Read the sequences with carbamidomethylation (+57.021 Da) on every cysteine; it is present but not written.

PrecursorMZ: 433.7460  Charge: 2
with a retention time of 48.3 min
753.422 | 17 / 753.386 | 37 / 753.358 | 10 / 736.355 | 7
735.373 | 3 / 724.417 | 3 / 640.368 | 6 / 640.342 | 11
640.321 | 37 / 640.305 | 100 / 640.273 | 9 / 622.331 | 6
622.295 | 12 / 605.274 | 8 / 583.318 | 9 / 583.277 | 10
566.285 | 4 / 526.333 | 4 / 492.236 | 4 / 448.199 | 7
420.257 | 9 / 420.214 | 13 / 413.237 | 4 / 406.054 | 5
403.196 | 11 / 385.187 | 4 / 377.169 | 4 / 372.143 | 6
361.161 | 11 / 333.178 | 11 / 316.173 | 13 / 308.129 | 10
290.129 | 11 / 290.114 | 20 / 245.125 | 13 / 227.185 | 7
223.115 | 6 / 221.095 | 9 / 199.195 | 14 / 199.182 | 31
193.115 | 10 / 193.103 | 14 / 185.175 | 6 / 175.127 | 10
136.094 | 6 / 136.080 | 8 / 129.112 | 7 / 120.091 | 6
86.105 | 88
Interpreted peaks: 420.214 = y4, 583.277 = y5, 640.305 = y6, 753.386 = y7, 245.125 = y2-NH3, 403.196 = y4-NH3, 622.295 = y6-H2O, 735.373 = y7-H2O, 736.355 = y7-NH3, 199.182 = a2, 129.112 = Imm-R
Call: ILGYSASR
P(correct): 99%
Molecular formula: C38H63N11O12
Calculated monoisotopic mass: 865.4658 Da
Explained intensity: 36%
Cleavages seen: 4 of 7
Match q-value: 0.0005
Protein: UvrABC system protein A (uvrA, P56474)
Position in protein: 714-721
Order not fixed by the main ion series: S5-R8

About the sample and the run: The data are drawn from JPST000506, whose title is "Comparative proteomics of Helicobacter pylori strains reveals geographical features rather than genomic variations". Sample details: organism: Helicobacter pylori. Enzyme: trypsin.